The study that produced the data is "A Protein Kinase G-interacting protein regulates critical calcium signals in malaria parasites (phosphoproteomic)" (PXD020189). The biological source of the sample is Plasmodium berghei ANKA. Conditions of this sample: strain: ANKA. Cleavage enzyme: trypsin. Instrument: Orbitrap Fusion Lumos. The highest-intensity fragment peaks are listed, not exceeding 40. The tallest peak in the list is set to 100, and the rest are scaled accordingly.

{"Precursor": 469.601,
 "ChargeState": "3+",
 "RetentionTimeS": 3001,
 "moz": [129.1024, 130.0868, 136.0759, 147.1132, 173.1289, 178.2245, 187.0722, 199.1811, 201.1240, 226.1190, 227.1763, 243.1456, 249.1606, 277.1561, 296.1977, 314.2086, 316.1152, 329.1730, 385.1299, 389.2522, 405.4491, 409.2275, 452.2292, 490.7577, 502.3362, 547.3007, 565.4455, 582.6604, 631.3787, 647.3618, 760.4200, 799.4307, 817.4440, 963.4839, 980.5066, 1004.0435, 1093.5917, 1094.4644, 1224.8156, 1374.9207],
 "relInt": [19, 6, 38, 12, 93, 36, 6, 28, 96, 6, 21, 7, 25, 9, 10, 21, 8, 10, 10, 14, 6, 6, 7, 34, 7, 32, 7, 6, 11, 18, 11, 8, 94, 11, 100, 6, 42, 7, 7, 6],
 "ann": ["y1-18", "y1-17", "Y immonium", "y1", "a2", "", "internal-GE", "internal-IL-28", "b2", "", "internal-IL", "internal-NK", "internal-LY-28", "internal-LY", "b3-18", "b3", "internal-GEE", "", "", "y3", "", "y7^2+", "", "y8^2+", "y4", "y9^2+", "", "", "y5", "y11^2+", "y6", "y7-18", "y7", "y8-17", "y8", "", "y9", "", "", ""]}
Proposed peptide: ISILYGEELNKK
Reliability: confident
Other contenders: none
Modified residues: none; Elemental formula: C64H107N15O20; Protein match: Repetitive organellar protein, putative (PBANKA_0301000, A0A509AHG7); Residues: 1152-1163; Observed mass: 1405.781 Da